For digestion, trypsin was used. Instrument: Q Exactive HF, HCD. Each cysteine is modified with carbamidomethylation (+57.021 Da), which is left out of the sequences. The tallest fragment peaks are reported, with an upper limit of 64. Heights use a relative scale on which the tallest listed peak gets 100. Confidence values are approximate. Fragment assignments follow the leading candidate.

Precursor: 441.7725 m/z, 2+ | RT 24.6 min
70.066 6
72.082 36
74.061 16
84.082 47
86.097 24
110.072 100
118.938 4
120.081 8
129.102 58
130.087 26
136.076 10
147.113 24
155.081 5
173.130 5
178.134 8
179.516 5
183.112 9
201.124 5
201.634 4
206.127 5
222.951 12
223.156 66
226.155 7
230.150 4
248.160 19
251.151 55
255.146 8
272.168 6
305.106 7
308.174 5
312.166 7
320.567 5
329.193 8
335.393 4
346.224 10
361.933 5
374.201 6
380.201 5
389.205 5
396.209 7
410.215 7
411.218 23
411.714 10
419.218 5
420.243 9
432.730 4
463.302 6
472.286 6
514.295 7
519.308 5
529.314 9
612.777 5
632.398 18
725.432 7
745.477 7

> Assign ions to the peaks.
147.113 -> y1 +K; 248.160 -> y2 +T; 420.243 -> y4 +TA; 519.308 -> y5 +V; 632.398 -> y6 +L; 745.477 -> y7 +L; 251.151 -> b2 +HL; 463.302 -> b4 +LV; 129.102 -> y1-H2O; 130.087 -> y1-NH3; 230.150 -> y2-H2O; 346.224 -> b3-H2O; 223.156 -> a2; 183.112 -> int VT-H2O; 201.124 -> int VT; 72.082 -> imm V; 74.061 -> imm T; 84.082 -> imm K-NH3; 86.097 -> imm L/I; 110.072 -> imm H

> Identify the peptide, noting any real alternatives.
HLLVTATK - probable

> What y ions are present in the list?
y1, y2, y4, y5, y6 and y7.

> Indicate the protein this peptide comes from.
DUF1993 domain-containing protein (SMACR_03562, A0A8S9A592), residues 28 to 35.